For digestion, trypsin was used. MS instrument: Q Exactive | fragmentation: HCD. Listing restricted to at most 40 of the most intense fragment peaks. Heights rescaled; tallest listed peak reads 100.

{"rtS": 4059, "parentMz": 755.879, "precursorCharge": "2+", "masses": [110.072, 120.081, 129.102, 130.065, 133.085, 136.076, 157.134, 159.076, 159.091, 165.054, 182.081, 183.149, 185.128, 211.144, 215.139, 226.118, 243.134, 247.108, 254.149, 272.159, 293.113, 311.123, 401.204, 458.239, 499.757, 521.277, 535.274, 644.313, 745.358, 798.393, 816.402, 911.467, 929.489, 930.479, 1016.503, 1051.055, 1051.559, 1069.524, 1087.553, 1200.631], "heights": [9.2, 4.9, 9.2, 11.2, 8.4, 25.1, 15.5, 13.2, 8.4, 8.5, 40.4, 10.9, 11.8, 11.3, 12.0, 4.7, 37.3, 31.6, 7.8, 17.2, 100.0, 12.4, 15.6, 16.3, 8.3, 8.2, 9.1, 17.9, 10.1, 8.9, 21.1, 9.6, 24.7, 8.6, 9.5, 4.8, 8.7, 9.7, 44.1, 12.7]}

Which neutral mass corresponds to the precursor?
Using (m/z − 1.00728) × 2, the mass is 1509.743 Da.

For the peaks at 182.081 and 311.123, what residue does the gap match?
Taking the difference yields 129.042, in agreement with glutamate (E), residue mass 129.043.

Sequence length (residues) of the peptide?
13 residues in total.

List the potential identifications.
GTGK(+114.04)WTAISALEY
Certainty: near certain, 99%

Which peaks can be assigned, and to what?
ion	m/z
imm Y	136.076
int(AI-CO)	157.134
b2+	159.076
imm W	159.091
y1+	182.081
int(AI)	185.128
int(LE-CO)	215.139
int(LE)	243.134
int(AIS-H2O)	254.149
int(AIS)	272.159
y2-H2O+	293.113
y2+	311.123
int(SALE)	401.204
b4+	458.239
b9-H2O++	499.757
b10-H2O++	535.274
b5+	644.313
b6+	745.358
b7-H2O+	798.393
b7+	816.402
b8-H2O+	911.467
b8+	929.489
b9+	1016.503
b10-H2O+	1069.524
b10+	1087.553
b11+	1200.631